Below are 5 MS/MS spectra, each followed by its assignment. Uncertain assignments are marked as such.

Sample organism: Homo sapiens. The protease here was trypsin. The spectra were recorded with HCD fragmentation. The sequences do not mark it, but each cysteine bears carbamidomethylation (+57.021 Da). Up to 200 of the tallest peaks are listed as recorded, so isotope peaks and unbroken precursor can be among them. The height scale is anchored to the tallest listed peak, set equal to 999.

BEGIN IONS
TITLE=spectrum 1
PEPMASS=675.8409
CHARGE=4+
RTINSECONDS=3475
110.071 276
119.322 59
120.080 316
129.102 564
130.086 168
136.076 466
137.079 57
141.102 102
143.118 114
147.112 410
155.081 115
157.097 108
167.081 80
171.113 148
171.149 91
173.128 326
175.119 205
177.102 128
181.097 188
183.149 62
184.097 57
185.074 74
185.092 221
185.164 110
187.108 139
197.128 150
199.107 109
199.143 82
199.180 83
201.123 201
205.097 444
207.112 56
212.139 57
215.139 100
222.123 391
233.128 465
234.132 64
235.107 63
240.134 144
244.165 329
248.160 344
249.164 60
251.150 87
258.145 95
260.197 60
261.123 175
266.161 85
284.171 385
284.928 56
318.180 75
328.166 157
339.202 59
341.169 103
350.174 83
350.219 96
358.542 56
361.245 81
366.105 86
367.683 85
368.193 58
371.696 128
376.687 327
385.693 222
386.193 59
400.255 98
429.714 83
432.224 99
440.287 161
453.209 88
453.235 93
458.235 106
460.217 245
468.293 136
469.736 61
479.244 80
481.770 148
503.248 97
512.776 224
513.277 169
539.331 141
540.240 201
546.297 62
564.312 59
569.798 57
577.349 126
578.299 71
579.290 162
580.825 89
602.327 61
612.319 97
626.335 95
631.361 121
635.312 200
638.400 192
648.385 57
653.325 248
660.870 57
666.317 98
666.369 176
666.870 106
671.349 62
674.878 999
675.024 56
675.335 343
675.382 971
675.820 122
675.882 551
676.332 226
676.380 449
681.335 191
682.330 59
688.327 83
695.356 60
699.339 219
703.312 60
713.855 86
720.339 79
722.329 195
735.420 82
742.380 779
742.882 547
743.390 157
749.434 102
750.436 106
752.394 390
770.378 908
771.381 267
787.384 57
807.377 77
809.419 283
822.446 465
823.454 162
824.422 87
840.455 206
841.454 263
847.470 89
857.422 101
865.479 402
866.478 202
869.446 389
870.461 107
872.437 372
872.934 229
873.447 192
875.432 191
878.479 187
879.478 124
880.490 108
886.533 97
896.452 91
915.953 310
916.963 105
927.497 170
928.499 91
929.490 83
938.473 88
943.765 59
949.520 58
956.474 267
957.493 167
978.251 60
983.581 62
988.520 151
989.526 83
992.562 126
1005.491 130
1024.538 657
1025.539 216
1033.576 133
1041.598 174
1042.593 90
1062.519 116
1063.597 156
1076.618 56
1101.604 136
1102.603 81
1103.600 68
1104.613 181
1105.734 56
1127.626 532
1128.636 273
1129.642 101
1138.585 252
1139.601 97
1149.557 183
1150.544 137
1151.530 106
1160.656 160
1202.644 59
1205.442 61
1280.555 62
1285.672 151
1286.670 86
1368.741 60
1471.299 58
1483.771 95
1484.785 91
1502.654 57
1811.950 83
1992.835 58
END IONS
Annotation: [(147.112, "y1"), (284.171, "y2"), (468.293, "y4"), (539.331, "y5"), (638.400, "y6"), (840.455, "y8"), (927.497, "y9"), (1024.538, "y10"), (512.776, "y10^2"), (1138.585, "y11"), (569.798, "y11^2"), (1285.672, "y12"), (1483.771, "y14"), (742.380, "y14^2"), (872.437, "y16^2"), (915.953, "y17^2"), (479.244, "b11^2"), (129.102, "y1-18"), (130.086, "y1-17"), (266.161, "y2-18"), (735.420, "y7-18"), (822.446, "y8-18"), (956.474, "y18-18^2"), (699.339, "b15-18^2"), (240.134, "int. SAV-18"), (258.145, "int. SAV"), (460.217, "int. PTFN"), (720.339, "int. PYPTFN"), (110.071, "imm(H)"), (120.080, "imm(F)"), (136.076, "imm(Y)"), (137.079, "imm(Y) isotope"), (513.277, "y10^2 isotope"), (742.882, "y14^2 isotope"), (743.390, "y14^2 2nd isotope"), (823.454, "y8-18 isotope"), (872.934, "y16^2 isotope"), (928.499, "y9 isotope"), (1025.539, "y10 isotope"), (1286.670, "y12 isotope"), (1484.785, "y14 isotope")]
Matches:
1. (+42.01)-SSKGGPGSAVSPYPTFNPSSDVAALHK | probable
Modified residues: acetylation on the N-terminus
Error: +5.7 ppm
Protein: Annexin A1 (ANXA1, P04083)
Protein positions: 27-53
Organism: Homo sapiens
Neutral mass: 2699.334 Da

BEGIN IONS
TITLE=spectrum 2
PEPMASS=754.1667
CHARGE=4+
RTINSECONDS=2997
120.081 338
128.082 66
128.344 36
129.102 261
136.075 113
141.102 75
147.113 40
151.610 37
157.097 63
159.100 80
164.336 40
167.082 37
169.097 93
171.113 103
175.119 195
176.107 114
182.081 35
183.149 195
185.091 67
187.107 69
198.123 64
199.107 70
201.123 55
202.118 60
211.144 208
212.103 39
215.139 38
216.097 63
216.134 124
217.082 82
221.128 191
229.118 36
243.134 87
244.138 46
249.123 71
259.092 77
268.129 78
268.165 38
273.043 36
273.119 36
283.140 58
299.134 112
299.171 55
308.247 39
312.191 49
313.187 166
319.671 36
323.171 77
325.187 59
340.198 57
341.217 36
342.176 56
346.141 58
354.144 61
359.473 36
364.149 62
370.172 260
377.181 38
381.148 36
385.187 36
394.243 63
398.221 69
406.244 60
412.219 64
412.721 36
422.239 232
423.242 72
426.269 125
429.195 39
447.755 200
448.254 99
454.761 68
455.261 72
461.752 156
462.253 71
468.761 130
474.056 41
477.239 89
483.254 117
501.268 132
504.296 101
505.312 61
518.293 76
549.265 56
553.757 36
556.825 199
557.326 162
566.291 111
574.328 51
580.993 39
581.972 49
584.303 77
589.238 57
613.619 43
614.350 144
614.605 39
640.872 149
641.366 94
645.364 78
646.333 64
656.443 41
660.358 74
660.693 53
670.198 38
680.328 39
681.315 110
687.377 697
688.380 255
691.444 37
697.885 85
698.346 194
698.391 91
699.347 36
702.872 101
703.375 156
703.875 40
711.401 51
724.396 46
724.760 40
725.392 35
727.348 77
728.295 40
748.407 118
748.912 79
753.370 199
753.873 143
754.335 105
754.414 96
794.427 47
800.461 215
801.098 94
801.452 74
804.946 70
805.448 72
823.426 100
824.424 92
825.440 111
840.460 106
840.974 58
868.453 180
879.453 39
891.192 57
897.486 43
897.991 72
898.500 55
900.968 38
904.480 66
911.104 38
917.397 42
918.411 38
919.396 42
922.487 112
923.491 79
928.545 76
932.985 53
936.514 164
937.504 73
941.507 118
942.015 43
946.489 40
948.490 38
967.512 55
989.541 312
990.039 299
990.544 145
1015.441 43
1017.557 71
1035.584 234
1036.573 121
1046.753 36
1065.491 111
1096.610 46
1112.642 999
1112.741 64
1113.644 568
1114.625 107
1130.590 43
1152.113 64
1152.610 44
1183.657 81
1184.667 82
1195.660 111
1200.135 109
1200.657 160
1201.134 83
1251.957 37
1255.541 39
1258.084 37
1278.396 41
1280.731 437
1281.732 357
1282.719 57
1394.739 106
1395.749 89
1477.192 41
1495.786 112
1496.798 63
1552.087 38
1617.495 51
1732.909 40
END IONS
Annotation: [(175.119, "y1"), (477.239, "y4"), (687.377, "y6"), (800.461, "y7"), (928.545, "y8"), (1112.642, "y10"), (556.825, "y10^2"), (1183.657, "y11"), (1280.731, "y12"), (640.872, "y12^2"), (697.885, "y13^2"), (748.407, "y14^2"), (804.946, "y15^2"), (840.460, "y16^2"), (897.486, "y17^2"), (989.541, "y19^2"), (1200.135, "y24^2"), (211.144, "b2"), (312.191, "b3"), (614.350, "b6"), (711.401, "b7"), (936.514, "b10"), (468.761, "b10^2"), (1035.584, "b11"), (518.293, "b11^2"), (702.872, "b15^2"), (1732.909, "b18"), (1017.557, "b11-18"), (1114.625, "b12-18"), (183.149, "a2"), (141.102, "int. PA-28"), (157.097, "int. PS-28"), (167.082, "int. PS-18"), (169.097, "int. PA"), (171.113, "int. AV"), (185.091, "int. PS"), (198.123, "int. SK-18"), (199.107, "int. PT"), (212.103, "int. NP"), (215.139, "int. LT"), (216.097, "int. TN"), (216.134, "int. SK"), (268.165, "int. AVP"), (273.119, "int. SNA"), (283.140, "int. NPA"), (299.134, "int. PSN"), (299.171, "int. NAL"), (313.187, "int. SKP"), (323.171, "int. PPGA"), (325.187, "int. PIN"), (370.172, "int. PSNA"), (412.219, "int. PINS"), (422.239, "int. PPGAV"), (426.269, "int. PSKL"), (483.254, "int. PSNAL"), (501.268, "int. PTSSK"), (584.303, "int. PSNALT"), (423.242, "int. PPGAV isotope"), (557.326, "y10^2 isotope"), (688.380, "y6 isotope"), (698.391, "y13^2 isotope"), (703.375, "b15^2 isotope"), (703.875, "b15^2 2nd isotope"), (748.912, "y14^2 isotope"), (805.448, "y15^2 isotope"), (897.991, "y17^2 isotope"), (898.500, "y17^2 2nd isotope"), (990.039, "y19^2 isotope"), (990.544, "y19^2 2nd isotope"), (1113.644, "y10 isotope"), (1184.667, "y11 isotope"), (1281.732, "y12 isotope")]
Matches:
1. LPTSSKPPGAVPSNALTNPAPSKLPINSTR isolated at M+1 | possible
2. LPTSSKPPGAVPSN(+0.98)ALTNPAPSKLPINSTR | unlikely
3. LPTSSKPPGAVPSNALTN(+0.98)PAPSKLPINSTR | unlikely
Protein: Mitochondrial antiviral-signaling protein (MAVS, Q7Z434)
Protein positions: 326-355
Organism: Homo sapiens
Neutral mass: 3012.638 Da (M+1 peak)

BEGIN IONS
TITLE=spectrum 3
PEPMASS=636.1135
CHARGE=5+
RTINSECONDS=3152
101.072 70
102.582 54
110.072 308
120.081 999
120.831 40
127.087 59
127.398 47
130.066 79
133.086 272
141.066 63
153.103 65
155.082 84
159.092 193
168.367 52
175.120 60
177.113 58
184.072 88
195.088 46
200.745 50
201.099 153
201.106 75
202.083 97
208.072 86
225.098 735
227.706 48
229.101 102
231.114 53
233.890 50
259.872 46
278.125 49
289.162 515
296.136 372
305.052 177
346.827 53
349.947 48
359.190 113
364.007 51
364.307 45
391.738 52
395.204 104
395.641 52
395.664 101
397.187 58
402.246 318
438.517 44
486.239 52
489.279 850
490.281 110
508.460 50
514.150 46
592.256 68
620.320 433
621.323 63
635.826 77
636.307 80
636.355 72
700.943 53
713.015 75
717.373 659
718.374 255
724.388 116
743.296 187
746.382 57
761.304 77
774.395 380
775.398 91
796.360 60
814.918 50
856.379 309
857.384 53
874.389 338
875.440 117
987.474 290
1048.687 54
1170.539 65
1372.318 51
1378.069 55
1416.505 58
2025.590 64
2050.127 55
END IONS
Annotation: [(175.120, "y1"), (289.162, "y3"), (402.246, "y4"), (489.279, "y5"), (620.320, "y6"), (717.373, "y7"), (359.190, "y7^2"), (774.395, "y8"), (875.440, "y9"), (225.098, "b2"), (296.136, "b3"), (395.204, "b4"), (796.360, "b9"), (278.125, "b3-18"), (127.087, "int. PG-28"), (155.082, "int. PG"), (195.088, "int. GH"), (201.106, "int. PM-28"), (229.101, "int. PM"), (486.239, "int. PMSLG"), (110.072, "imm(H)"), (120.081, "imm(F)"), (490.281, "y5 isotope"), (621.323, "y6 isotope"), (718.374, "y7 isotope"), (775.398, "y8 isotope")]
Matches:
1. SHAVGTAGDM(+15.99)HTLLPGHGALASGFTGPMSLGGR | probable
Modified residues: oxidation on M10
Error: +0.6 ppm
Protein: Transcription factor E2-alpha (TCF3, P15923)
Protein positions: 406-438
Organism: Homo sapiens
Neutral mass: 3175.531 Da

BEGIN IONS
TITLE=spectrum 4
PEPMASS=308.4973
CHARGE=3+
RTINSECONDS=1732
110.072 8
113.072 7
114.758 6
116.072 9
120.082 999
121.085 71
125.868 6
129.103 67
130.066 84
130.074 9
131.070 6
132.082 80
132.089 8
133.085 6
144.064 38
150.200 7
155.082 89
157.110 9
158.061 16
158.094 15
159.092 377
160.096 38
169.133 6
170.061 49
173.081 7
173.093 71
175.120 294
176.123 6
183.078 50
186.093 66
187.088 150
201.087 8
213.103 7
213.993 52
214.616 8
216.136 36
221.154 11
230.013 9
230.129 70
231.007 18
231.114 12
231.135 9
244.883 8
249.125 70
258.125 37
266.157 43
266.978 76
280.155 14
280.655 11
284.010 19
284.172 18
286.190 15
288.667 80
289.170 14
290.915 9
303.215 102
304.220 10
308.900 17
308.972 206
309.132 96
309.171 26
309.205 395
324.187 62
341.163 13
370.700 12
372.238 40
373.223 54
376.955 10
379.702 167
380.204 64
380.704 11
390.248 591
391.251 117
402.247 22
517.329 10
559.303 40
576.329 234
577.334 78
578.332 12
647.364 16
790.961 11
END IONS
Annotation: [(175.120, "y1"), (303.215, "y2"), (390.248, "y3"), (576.329, "y4"), (288.667, "y4^2"), (647.364, "y5"), (324.187, "y5^2"), (157.110, "y1-18"), (158.094, "y1-17"), (286.190, "y2-17"), (372.238, "y3-18"), (373.223, "y3-17"), (559.303, "y4-17"), (280.155, "y4-17^2"), (379.702, "y6-18^2"), (249.125, "a2"), (173.093, "int. EA-28"), (183.078, "int. EA-18"), (201.087, "int. EA"), (216.136, "int. SK"), (230.129, "int. AW-28"), (258.125, "int. AW"), (120.082, "imm(F)"), (159.092, "imm(W)"), (121.085, "imm(F) isotope"), (160.096, "imm(W) isotope"), (176.123, "y1 isotope"), (231.135, "int. AW-28 isotope"), (289.170, "y4^2 isotope"), (304.220, "y2 isotope"), (380.204, "y6-18^2 isotope"), (380.704, "y6-18^2 2nd isotope"), (391.251, "y3 isotope"), (577.334, "y4 isotope")]
Matches:
1. FEAWSKR | confident
Modified residues: none
Error: +4.3 ppm
Protein: Cilia- and flagella-associated protein 47 (CFAP47, Q6ZTR5)
Protein positions: 1692-1698
Organism: Homo sapiens
Neutral mass: 922.470 Da

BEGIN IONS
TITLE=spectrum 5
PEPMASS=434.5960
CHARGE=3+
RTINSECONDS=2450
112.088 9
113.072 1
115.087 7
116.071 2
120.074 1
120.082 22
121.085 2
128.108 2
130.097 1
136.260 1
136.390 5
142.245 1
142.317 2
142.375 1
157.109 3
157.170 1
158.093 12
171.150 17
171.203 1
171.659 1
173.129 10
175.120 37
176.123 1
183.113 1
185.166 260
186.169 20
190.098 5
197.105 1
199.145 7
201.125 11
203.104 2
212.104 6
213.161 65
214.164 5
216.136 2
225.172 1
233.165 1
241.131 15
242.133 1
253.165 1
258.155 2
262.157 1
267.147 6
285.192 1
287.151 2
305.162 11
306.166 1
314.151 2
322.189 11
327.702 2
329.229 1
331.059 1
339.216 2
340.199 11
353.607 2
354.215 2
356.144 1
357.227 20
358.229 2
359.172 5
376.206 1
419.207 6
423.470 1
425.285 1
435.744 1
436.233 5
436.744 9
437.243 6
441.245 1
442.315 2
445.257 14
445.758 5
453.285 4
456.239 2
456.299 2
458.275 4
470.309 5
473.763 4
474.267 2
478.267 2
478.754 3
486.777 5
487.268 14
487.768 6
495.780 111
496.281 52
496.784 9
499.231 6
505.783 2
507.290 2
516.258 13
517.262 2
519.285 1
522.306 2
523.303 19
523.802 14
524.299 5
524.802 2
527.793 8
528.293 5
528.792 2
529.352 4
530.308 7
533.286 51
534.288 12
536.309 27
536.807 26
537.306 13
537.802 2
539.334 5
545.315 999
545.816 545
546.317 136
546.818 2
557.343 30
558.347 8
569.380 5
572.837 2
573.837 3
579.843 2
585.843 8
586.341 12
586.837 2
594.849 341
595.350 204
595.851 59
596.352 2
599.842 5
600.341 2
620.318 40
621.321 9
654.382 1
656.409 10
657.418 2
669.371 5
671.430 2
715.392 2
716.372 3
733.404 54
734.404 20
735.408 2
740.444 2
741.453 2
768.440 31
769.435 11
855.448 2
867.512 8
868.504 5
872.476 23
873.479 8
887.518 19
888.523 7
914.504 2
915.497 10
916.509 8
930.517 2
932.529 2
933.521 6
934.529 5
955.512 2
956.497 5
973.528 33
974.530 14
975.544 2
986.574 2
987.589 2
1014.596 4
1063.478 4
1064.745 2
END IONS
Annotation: [(175.120, "y1"), (322.189, "y2"), (436.233, "y3"), (533.286, "y4"), (267.147, "y4^2"), (620.318, "y5"), (733.404, "y6"), (445.257, "y7^2"), (495.780, "y8^2"), (545.315, "y9^2"), (594.849, "y10^2"), (213.161, "b2"), (569.380, "b5"), (285.192, "b5^2"), (157.109, "y1-18"), (158.093, "y1-17"), (305.162, "y2-17"), (419.207, "y3-17"), (516.258, "y4-17"), (715.392, "y6-18"), (716.372, "y6-17"), (872.476, "y7-17"), (436.744, "y7-17^2"), (973.528, "y8-17"), (486.777, "y8-18^2"), (487.268, "y8-17^2"), (536.309, "y9-18^2"), (585.843, "y10-18^2"), (586.341, "y10-17^2"), (185.166, "a2"), (171.150, "int. VV-28"), (173.129, "int. VT-28"), (183.113, "int. VT-18"), (199.145, "int. VV"), (201.125, "int. VT"), (212.104, "int. PN"), (258.155, "int. TR"), (339.216, "int. VTR-18"), (357.227, "int. VTR"), (359.172, "int. PNF"), (458.275, "int. TRLS"), (470.309, "int. VTRL"), (112.088, "imm(R-17)"), (120.082, "imm(F)"), (121.085, "imm(F) isotope"), (176.123, "y1 isotope"), (186.169, "a2 isotope"), (214.164, "b2 isotope"), (306.166, "y2-17 isotope"), (358.229, "int. VTR isotope"), (437.243, "y7-17^2 isotope"), (445.758, "y7^2 isotope"), (487.768, "y8-17^2 isotope"), (496.281, "y8^2 isotope"), (496.784, "y8^2 2nd isotope"), (517.262, "y4-17 isotope"), (534.288, "y4 isotope"), (536.807, "y9-18^2 isotope"), (537.306, "y9-18^2 2nd isotope"), (545.816, "y9^2 isotope"), (546.317, "y9^2 2nd isotope"), (546.818, "y9^2 3rd isotope"), (595.350, "y10^2 isotope"), (595.851, "y10^2 2nd isotope"), (596.352, "y10^2 3rd isotope"), (621.321, "y5 isotope"), (734.404, "y6 isotope"), (735.408, "y6 2nd isotope"), (873.479, "y7-17 isotope"), (974.530, "y8-17 isotope")]
Matches:
1. LVVTRLSPNFR | confident
Modified residues: none
Error: +3.5 ppm
Protein: Prostaglandin reductase 3 (PTGR3, Q8N4Q0)
Protein positions: 36-46
Organism: Homo sapiens
Neutral mass: 1300.766 Da